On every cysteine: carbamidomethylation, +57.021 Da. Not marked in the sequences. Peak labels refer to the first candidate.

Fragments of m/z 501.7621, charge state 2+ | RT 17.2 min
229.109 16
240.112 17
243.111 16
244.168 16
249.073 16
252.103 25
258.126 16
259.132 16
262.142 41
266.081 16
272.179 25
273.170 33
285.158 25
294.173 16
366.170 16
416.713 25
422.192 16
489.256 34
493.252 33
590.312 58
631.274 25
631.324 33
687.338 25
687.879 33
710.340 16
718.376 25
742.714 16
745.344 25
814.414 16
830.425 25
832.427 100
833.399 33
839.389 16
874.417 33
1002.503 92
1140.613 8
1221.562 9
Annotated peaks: {"y2": 262.142, "y5": 590.312, "y6": 718.376, "y7": 832.427, "y7^2+": 416.713, "b3": 285.158, "y7-H2O": 814.414, "b8-NH3": 839.389, "precursor-NH3^2+": 493.252}
Peptide: GINQTQVDK, very likely
Modified residues: none
Elemental formula: C41H71N13O16
Precursor error: -4.5 ppm
Intensity explained: 34%
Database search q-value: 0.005
Measured neutral mass: 1001.510 Da

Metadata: Source organism: Oncorhynchus mykiss. Conditions of this sample: material: posterior intestinal mucosa; treatment: Yersinia ruckeri biotype 1 (CSF007-82) bath exposure; time: 3 days post exposure; extract: FASP tryptic digest. The sample was digested using trypsin. Instrument of acquisition: TripleTOF 5600.